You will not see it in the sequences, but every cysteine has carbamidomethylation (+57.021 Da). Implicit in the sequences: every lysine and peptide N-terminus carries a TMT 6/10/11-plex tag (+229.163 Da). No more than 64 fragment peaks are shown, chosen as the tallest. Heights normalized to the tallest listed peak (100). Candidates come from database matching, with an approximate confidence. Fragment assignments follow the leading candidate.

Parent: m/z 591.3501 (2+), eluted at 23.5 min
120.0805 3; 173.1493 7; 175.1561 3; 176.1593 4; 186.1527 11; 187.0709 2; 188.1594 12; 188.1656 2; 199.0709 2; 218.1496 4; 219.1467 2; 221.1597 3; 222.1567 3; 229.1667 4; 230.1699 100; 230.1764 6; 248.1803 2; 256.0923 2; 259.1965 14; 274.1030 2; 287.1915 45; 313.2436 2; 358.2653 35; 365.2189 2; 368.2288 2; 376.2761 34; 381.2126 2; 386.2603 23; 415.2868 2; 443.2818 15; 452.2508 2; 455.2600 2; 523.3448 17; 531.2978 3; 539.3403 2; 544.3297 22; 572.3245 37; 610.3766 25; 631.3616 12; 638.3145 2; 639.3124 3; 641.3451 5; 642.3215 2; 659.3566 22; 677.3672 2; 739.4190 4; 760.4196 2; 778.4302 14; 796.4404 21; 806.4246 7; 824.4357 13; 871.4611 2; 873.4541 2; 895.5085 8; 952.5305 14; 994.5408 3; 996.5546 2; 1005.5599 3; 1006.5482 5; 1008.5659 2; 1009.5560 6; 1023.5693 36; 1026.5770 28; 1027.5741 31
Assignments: 120.0805 = immonium F, 187.0709 = int GE, 230.1699 = intact tag, 256.0923 = int GES-H2O, 259.1965 = a1, 274.1030 = int GES, 287.1915 = b1, 358.2653 = a2, 376.2761 = y1, 386.2603 = b2, 415.2868 = a3, 443.2818 = b3, 523.3448 = y2, 544.3297 = a4, 572.3245 = b4, 610.3766 = y3, 631.3616 = a5, 641.3451 = b5-H2O, 659.3566 = b5, 739.4190 = y4, 778.4302 = y5-H2O, 796.4404 = y5, 806.4246 = b6, 895.5085 = y6
Peptide candidates:
* GVGESFK - 0.99
PTMs: only the fixed ones
Precursor error: -0.1 ppm
Explained intensity: 66%
Backbone bonds with an ion: 6 of 6
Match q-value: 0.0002
Stretches of unproven order: none

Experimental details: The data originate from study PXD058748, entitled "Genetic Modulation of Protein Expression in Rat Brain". The sample derives from Rattus norvegicus. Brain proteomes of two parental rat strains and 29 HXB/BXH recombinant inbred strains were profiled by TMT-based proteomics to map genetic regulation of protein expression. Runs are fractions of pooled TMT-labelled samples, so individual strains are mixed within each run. Sample conditions: material: whole brain. The protein sample was treated with trypsin for digestion. Acquisition: HCD on Orbitrap Fusion.